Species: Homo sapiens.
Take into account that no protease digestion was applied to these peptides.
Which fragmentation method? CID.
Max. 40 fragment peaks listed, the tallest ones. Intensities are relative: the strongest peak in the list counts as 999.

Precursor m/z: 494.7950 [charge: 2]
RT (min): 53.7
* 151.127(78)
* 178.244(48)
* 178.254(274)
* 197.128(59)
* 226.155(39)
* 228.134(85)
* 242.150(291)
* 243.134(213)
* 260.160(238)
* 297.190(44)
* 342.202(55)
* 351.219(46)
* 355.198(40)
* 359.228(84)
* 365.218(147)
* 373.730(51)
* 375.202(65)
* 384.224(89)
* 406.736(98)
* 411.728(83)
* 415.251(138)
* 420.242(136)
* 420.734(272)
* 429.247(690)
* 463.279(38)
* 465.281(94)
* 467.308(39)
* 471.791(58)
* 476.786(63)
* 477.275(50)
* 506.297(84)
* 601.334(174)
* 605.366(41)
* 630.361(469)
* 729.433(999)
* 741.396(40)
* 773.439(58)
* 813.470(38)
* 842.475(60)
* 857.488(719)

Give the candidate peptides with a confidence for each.
1. KPASVFVQL - 0.99

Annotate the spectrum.
260.160 [y_2], 359.228 [y_3], 506.297 [y_4], 605.366 [y_5], 226.155 [b_2], 297.190 [b_3], 384.224 [b_4], 242.150 [b_5²⁺], 630.361 [b_6], 729.433 [b_7], 365.218 [b_7²⁺], 857.488 [b_8], 429.247 [b_8²⁺], 243.134 [y_2-NH3], 342.202 [y_3-NH3], 842.475 [y_8-H2O], 465.281 [b_5-H2O], 420.242 [b_8-H2O²⁺], 420.734 [b_8-NH3²⁺], 228.134 [internal VQ], 355.198 [internal PASV], 375.202 [internal FVQ], 601.334 [internal PASVFV]

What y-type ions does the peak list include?
y2, y3, y4 and y5.

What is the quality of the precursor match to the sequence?
Theory gives m/z 494.7949; the error is then +0.1 ppm.

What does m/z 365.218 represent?
m/z 365.218 is due to b_7²⁺, that is, the first 7 residues (KPASVFV), charge 2+.